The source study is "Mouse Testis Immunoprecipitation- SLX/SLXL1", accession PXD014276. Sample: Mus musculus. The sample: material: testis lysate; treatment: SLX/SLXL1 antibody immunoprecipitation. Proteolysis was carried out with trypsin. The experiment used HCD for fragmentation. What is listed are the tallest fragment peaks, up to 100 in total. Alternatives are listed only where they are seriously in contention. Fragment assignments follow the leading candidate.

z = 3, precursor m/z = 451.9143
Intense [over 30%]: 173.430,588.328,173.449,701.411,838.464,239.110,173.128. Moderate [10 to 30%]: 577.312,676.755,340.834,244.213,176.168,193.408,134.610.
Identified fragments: 173.128 [a2], 577.312 [y9^2+], 588.328 [y4], 701.411 [y5], 838.464 [y6]
Top candidate: ISSIDHIWNLR
How sure: high
Modified residues: none | Elemental formula: C61H96N18O17 | Mass error: +0.7 ppm | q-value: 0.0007 | From protein: Leucine-rich repeat and coiled-coil domain-containing protein 1 (Lrrcc1, Q69ZB0) | Taxon: Mus musculus | Precursor neutral mass: 1352.721 Da | Order not fixed by the main ion series: I1-S2, S3-D5, W8-R11